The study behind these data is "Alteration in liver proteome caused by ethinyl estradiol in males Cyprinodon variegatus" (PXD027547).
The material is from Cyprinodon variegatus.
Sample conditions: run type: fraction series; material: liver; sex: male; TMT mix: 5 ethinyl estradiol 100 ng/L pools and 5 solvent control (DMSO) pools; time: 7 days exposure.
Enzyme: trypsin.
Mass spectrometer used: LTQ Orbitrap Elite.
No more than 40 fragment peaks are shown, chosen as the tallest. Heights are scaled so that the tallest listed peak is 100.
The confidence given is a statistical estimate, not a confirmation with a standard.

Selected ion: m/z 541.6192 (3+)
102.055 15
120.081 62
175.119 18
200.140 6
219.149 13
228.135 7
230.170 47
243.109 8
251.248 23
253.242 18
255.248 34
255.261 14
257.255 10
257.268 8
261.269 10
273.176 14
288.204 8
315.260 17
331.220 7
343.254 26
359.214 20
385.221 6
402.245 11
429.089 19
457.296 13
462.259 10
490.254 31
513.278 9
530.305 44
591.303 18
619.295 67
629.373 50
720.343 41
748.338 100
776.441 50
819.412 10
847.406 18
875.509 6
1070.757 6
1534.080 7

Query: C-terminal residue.
Residue: arginine (R).

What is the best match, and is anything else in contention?
[TMT6plex]-EMEEVFVQNLR, 0.99

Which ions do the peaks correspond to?
175.12 y1+ +R | 288.20 y2+ +L | 402.25 y3+ +N | 530.31 y4+ +Q | 629.37 y5+ +V | 776.44 y6+ +F | 875.51 y7+ +V | 359.21 b1+ +[TMT6plex]-E | 490.25 b2+ +M | 619.30 b3+ +E | 748.34 b4+ +E | 847.41 b5+ +V | 385.22 y3-NH3+ | 513.28 y4-NH3+ | 331.22 a1+ | 462.26 a2+ | 591.30 a3+ | 720.34 a4+ | 819.41 a5+ | 200.14 internal VQ-CO | 228.14 internal VQ | 243.11 internal QN | 102.06 immonium E | 120.08 immonium F | 230.17 whole tag